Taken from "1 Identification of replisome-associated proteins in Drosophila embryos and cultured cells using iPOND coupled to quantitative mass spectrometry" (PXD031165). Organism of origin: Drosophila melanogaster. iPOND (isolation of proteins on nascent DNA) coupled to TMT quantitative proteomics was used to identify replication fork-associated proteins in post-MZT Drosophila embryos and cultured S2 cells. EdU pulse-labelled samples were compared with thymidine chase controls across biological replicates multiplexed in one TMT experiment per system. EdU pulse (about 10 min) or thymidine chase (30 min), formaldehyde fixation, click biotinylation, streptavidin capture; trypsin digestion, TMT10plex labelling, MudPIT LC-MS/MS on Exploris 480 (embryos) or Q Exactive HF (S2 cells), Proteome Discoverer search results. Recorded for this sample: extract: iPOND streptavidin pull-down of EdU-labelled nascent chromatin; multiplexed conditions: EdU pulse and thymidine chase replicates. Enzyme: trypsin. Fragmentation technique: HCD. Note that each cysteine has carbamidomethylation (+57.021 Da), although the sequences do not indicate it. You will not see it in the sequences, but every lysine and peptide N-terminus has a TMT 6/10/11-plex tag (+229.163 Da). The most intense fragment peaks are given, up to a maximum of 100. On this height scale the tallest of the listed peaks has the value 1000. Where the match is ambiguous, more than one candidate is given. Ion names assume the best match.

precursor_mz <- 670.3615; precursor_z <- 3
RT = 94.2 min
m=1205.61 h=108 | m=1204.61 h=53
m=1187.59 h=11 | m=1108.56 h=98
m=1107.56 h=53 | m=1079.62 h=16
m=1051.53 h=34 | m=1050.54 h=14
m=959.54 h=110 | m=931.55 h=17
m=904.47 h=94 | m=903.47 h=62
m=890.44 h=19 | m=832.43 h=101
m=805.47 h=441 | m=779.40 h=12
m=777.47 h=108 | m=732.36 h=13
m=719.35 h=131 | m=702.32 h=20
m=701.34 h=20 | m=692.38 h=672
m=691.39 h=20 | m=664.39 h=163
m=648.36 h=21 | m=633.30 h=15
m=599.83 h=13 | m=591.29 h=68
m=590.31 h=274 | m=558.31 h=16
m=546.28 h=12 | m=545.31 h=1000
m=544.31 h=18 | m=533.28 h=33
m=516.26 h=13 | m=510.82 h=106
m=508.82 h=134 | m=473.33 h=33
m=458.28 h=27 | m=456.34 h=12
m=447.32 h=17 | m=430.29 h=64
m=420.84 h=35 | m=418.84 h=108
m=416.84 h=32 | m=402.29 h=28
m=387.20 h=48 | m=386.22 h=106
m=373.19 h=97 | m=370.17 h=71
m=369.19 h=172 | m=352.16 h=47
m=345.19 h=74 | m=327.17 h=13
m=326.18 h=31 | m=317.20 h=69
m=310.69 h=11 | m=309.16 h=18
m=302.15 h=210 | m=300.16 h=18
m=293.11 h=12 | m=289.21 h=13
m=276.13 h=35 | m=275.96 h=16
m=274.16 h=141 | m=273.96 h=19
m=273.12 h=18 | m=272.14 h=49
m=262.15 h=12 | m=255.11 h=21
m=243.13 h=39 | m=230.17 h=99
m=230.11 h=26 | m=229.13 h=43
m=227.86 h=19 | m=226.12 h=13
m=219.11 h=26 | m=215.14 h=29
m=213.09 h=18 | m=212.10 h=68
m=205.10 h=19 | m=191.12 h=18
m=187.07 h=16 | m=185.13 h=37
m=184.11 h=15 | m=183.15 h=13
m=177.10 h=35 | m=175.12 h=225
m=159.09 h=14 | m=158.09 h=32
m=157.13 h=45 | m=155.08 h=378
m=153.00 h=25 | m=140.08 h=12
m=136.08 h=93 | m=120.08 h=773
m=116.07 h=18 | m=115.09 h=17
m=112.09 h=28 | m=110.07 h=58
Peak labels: y(1) +R 175.12, y(3) +PN 386.22, y(4) +F 533.28, y(5) +G 590.31, y(6) +E 719.35, y(7) +L 832.43, y(8) +A 903.47, y(9) +F 1050.54, y(10) +G 1107.56, y(11) +P 1204.61, b(1) +S 317.20, b(2) +L 430.29, b(3) +D 545.31, b(4) +F 692.38, b(5) +L 805.47, b(7) +PG 959.54, y(1)-17 158.09, y(2)-17 272.14, y(3)-17 369.19, y(4)-17 516.26, y(6)-18 701.34, y(6)-17 702.32, y(11)-17 1187.59, a(1) 289.21, a(2) 402.29, a(4) 664.39, a(5) 777.47, a(7) 931.55, internal PG 155.08, internal AL-28 157.13, internal GF-28 177.10, internal PN-28 184.11, internal AL 185.13, internal EG 187.07, internal FA-28 191.12, internal GF 205.10, internal PN 212.10, internal LE-28 215.14, internal FA 219.11, internal LE 243.13, internal GFA 276.13, internal LEG 300.16, internal PGF 302.15, internal PGFA 373.19, immonium R-17 112.09, immonium F 120.08, cleaved tag 230.17
Proposed sequence: SLDFLPGFALEGFPNR (99%)
Modified residues: only the fixed ones | Theoretical neutral mass: 2008.0621 Da | Error: +0.3 ppm | Matched intensity: 75% | Observed mass: 2008.063 Da | Order not shown by the fragments: P14-N15